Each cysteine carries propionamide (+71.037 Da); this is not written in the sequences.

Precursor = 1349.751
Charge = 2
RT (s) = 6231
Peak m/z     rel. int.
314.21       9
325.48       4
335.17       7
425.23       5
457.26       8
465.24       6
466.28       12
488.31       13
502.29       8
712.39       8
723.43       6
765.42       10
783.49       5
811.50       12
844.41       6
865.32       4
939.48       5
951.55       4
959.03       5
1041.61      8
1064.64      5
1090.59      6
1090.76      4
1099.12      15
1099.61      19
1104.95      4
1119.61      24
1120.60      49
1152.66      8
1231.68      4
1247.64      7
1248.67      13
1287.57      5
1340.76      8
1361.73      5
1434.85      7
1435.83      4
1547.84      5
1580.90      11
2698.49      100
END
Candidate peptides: {"ISTSLPVLDLIDAIQPGSINYDLLK": "90%"}
PTMs: none; Elemental formula: C123H204N28O39; Protein: Plastin-2 (LCP1, P13796); Organism: Homo sapiens; Neutral mass: 2697.487 Da; Order taken from the database: I1-L5, P6-L8, D9-Q15, P16-I19, N20-Y21, D22-K25
Peak identities: {"488.31": "y4", "765.42": "y6", "1119.61": "y10", "1099.12": "y20(2+)", "502.29": "b5", "811.50": "b8", "1090.59": "y20-17(2+)", "1340.76": "p-18(2+)"}

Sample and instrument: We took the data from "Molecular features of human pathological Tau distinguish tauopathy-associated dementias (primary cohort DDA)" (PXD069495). The sample under study is from Homo sapiens. The enzyme used for digestion was trypsin. The experiment used timsTOF Pro as its mass spectrometer.